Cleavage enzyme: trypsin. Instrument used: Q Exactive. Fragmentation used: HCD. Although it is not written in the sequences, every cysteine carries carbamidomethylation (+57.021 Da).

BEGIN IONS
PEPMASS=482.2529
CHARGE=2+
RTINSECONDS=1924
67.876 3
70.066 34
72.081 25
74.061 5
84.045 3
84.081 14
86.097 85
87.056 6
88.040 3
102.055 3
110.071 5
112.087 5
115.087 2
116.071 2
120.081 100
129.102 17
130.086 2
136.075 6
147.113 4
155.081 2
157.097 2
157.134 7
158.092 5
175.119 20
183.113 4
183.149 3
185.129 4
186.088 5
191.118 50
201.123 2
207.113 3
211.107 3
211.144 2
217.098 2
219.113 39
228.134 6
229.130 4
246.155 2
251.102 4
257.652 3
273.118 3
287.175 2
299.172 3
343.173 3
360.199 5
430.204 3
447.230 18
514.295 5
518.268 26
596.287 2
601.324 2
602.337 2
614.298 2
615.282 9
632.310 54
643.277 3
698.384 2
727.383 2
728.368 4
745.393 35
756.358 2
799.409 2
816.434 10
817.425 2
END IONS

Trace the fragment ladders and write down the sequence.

Neutral mass 962.491 Da (precursor m/z 482.2529, 2+).

Series: y; read from: C-terminus; start: water plus a proton (19.018):
y1 175.119: +156.101 = R
y2 246.155: +71.036 = A
y3 360.199: +114.044 = N
y4 447.230: +87.031 = S
y5 518.268: +71.038 = A
y6 632.310: +114.042 = N
y7 745.393: +113.083 = L/I
y8 816.434: +71.041 = A
Difference between MH+ and the last y ion: 147.06 = F

FALNASNAR matches; calculated mass 962.493 Da. The ladders do not distinguish L from I.

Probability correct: 99%
Marked peaks:
- 120.08: immonium F
- 86.10: immonium L/I
- 632.31: y6
- 191.12: a2
- 219.11: b2
- 745.39: y7
- 518.27: y5
- 175.12: y1
- 447.23: y4
- 816.43: y8
- 615.28: y6-NH3
- 157.13: internal AL-CO
- 87.06: immonium N
- 228.13: internal LN
- 186.09: internal NA
- 158.09: y1-NH3
- 112.09: immonium R-NH3
- 360.20: y3
- 728.37: y7-NH3
- 229.13: y2-NH3
- 185.13: internal AL
- 299.17: internal ALN
- 343.17: y3-NH3
- 430.20: y4-NH3
- 273.12: internal NAS
- 246.16: y2
- 799.41: y8-NH3
- 614.30: y6-H2O
- 727.38: y7-H2O